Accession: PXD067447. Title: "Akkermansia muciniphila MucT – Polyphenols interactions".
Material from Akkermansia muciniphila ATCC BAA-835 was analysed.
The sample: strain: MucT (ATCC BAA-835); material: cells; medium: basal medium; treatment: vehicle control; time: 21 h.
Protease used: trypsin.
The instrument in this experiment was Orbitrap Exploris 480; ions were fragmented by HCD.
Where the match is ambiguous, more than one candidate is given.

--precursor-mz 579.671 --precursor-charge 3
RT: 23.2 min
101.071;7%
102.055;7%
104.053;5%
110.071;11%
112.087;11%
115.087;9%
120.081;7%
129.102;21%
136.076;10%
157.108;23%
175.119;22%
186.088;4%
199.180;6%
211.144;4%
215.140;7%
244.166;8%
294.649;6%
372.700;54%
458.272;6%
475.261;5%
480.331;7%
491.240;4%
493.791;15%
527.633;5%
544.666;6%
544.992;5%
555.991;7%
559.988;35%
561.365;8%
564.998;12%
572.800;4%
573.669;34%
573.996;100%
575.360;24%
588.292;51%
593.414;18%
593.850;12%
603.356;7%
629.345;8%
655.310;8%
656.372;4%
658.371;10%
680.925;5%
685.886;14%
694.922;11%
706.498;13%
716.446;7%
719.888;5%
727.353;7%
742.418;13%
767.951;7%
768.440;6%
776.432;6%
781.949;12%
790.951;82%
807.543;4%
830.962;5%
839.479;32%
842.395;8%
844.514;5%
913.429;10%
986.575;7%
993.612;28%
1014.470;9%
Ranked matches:
* RPLLLLTADRPAAC(pam)R, likely, 70%
* none of these, long shot, 30%
Neutral mass: 1735.991 Da
Identified fragments:
  175.119 y(1) +R
  491.240 y(4) +AAC(pam)
  588.292 y(5) +P
  294.649 y(5)(2+)
  372.700 y(6)(2+) +R
  572.800 y(10)(2+)
  629.345 y(11)(2+) +L
  685.886 y(12)(2+) +L
  742.418 y(13)(2+) +L
  790.951 y(14)(2+) +P
  527.633 y(14)(3+)
  480.331 b(4)
  593.414 b(5) +L
  706.498 b(6) +L
  807.543 b(7) +T
  993.612 b(9) +AD
  575.360 b(10)(2+) +R
  694.922 b(13)(2+) +PAA
  781.949 b(14)(2+) +C(pam)
  157.108 y(1)-H2O
  842.395 y(7)-NH3
  913.429 y(8)-NH3
  1014.470 y(9)-NH3
  573.669 precursor-H2O(3+)
  573.996 precursor-NH3(3+)
  211.144 internal-PL
  215.140 internal-LT
  112.087 imm(R-NH3)